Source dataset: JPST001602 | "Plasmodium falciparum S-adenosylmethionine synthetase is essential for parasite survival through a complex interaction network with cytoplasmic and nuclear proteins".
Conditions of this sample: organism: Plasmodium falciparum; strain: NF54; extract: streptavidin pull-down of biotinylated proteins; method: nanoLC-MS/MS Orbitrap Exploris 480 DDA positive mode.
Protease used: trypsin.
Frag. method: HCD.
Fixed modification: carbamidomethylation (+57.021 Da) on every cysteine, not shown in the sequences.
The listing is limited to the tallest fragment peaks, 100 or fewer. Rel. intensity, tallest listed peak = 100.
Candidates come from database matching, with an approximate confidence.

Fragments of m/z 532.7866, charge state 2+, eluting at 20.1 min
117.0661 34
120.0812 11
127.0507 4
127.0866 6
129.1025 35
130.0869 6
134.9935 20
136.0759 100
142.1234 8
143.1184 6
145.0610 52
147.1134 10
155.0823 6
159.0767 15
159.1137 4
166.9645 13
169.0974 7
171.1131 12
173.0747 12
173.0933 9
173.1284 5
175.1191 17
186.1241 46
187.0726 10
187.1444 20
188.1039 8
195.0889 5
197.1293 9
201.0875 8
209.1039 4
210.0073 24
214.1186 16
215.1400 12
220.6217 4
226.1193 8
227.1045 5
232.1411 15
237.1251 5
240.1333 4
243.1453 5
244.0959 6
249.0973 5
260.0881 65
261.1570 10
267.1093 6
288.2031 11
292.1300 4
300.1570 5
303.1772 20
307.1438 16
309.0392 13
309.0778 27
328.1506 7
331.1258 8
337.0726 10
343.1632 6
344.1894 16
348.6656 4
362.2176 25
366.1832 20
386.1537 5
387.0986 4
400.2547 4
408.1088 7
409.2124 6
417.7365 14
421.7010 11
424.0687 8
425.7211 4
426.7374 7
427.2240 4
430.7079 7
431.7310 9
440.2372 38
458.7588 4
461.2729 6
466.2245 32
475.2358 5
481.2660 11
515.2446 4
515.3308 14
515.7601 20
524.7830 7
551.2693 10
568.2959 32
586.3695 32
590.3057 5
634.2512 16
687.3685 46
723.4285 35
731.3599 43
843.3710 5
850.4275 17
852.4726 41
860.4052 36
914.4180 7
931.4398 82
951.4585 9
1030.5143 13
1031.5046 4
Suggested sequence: LTYPETVNK
P(correct): 99%
Close rivals: none
Modifications: none; Formula: C48H77N11O16; Mass error: +3.4 ppm; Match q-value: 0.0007; Residues whose order the peaks leave open: L1-T2, P4-E5, T6-V7
Matched peaks: 147.1134 y1, 261.1570 y2, 461.2729 y4, 687.3685 y6, 344.1894 y6(2+), 850.4275 y7, 425.7211 y7(2+), 215.1400 b2, 129.1025 y1-H2O, 130.0869 y1-NH3, 243.1453 y2-H2O, 197.1293 b2-H2O, 187.1444 a2, 136.0759 imm. Y
Likely also present: NVEHALNLR, charge 2, m/z 533.30; its peaks: 175.1191 y1, 214.1186 b2, 288.2031 y2, 343.1632 b3, 515.3308 y4, 586.3695 y5, 723.4285 y6, 852.4726 y7